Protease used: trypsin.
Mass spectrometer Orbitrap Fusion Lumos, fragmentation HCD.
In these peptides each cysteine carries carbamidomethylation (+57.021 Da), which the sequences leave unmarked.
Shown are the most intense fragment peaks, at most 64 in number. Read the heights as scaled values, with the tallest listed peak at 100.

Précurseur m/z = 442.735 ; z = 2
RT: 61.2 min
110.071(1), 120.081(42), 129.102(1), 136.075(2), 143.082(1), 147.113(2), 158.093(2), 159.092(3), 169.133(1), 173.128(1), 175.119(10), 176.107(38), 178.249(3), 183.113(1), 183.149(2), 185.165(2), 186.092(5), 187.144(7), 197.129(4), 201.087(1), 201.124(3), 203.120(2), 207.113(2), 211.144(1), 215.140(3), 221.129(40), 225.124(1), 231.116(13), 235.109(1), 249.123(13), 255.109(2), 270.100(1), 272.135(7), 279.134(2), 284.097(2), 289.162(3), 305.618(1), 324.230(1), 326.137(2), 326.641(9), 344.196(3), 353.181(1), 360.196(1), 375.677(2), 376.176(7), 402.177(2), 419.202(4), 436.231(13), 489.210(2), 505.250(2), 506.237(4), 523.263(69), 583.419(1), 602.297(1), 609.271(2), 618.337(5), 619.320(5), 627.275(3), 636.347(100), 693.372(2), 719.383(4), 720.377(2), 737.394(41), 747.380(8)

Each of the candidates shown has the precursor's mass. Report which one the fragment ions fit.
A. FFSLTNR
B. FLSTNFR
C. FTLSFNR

Candidate C, FTLSFNR.

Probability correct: 99%
Assignments: 120.081 immonium F | 158.093 y1-NH3 | 173.128 int. LS-CO | 175.119 y1 | 183.113 int. LS-H2O | 187.144 int. TL-CO | 197.129 int. TL-H2O | 201.124 int. LS | 207.113 int. SF-CO | 215.140 int. TL | 221.129 a2 | 231.116 b2-H2O | 235.109 int. SF | 249.123 b2 | 272.135 y2-NH3 | 289.162 y2 | 344.196 b3-H2O | 360.196 y6-H2O++ | 419.202 y3-NH3 | 436.231 y3 | 505.250 y4-H2O | 506.237 y4-NH3 | 523.263 y4 | 618.337 y5-H2O | 619.320 y5-NH3 | 636.347 y5 | 719.383 y6-H2O | 737.394 y6